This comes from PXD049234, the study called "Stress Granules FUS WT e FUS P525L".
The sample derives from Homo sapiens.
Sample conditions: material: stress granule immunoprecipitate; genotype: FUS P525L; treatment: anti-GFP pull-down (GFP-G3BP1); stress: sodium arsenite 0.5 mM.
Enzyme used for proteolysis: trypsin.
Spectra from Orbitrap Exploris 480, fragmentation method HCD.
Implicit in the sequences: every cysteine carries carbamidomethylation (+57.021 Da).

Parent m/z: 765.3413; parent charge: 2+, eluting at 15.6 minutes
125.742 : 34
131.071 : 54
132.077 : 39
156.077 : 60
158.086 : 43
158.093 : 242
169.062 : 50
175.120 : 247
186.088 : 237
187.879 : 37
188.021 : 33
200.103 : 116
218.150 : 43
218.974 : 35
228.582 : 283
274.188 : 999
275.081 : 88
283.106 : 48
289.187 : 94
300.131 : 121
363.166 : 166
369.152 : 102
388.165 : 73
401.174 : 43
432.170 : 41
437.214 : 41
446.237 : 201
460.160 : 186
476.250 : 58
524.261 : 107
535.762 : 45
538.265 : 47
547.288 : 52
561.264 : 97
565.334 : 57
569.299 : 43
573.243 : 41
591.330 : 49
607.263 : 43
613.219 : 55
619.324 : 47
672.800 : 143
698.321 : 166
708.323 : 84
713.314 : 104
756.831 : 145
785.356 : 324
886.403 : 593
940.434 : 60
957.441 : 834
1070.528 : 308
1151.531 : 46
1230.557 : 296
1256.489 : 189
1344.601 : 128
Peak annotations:
y1	175.12
y2	274.19
y4	446.24
y5	561.26
y6	698.32
y7	785.36
y8	886.40
y9	957.44
y10	1070.53
y10++	535.76
y11	1230.56
y12	1344.60
y12++	672.80
y13++	708.32
b2	186.09
b3	300.13
b4	460.16
b5	573.24
b12	1256.49
y11-NH3++	607.26
b2-NH3	169.06
b3-NH3	283.11
a2	158.09
a4	432.17
prec-NH3++	756.83
int(NC)	275.08
int(NCL)	388.17
Peptide: NANCLATSHDGDVR (confidence 0.99)
Mods: only the fixed ones
Elemental formula: C59H96N22O24S
Calculated monoisotopic mass: 1528.6689 Da
Share of listed intensity explained: 75%
Bonds covered: 12 of 13
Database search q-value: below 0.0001
Taxon: Homo sapiens
Residues the ladder does not order: G11-D12